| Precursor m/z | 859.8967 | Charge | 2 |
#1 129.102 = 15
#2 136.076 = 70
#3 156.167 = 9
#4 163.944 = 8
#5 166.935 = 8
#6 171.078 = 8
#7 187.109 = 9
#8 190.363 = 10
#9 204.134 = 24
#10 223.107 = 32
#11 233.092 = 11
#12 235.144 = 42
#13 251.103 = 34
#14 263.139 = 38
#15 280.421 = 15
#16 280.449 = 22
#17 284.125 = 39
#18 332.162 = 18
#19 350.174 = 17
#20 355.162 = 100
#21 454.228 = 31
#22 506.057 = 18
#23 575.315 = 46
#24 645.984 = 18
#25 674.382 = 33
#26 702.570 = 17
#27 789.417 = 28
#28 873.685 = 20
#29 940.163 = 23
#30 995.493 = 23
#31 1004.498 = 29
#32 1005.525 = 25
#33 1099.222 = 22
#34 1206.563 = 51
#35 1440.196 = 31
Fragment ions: 204.134 y2 +GK, 575.315 y6, 674.382 y7 +V, 789.417 y8 +D, 1004.498 y10 +SQ, 1206.563 y12 +SD, 263.139 b2 +VY, 350.174 b3 +S, 129.102 y1-H2O, 187.109 y2-NH3, 332.162 b3-H2O, 235.144 a2, 223.107 internal YS-CO, 233.092 internal YS-H2O, 251.103 internal YS, 136.076 imm(Y)
Peptide call: VYSYSDSQDVANSVGK
Certainty: 99%
Molecular formula: C73H111N19O29
Monoisotopic mass: 1717.7795 Da
Precursor mass error: -0.4 ppm
Explained intensity: 53%
Bond coverage: 8 of 15
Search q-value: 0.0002
Species: Candida albicans
Order not fixed by the main ion series: V1-Y2, S5-D6, S7-Q8, A11-V14, G15-K16

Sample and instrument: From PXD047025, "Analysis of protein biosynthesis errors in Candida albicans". Organism: Candida albicans. Glass-bead lysis, then 12% SDS-PAGE with 8 gel fractions per lane and in-gel tryptic digestion. C18 nanoLC with a 92 min gradient on a Q Exactive, DDA top-10 HCD. Reinjections used exclusion lists of the most abundant peptides. Sample conditions: strain: T0; genotype: wild type; material: cells; medium: YPD; time: exponential phase (OD 1.0-1.5). Digestion: trypsin. The instrument in this experiment was Q Exactive.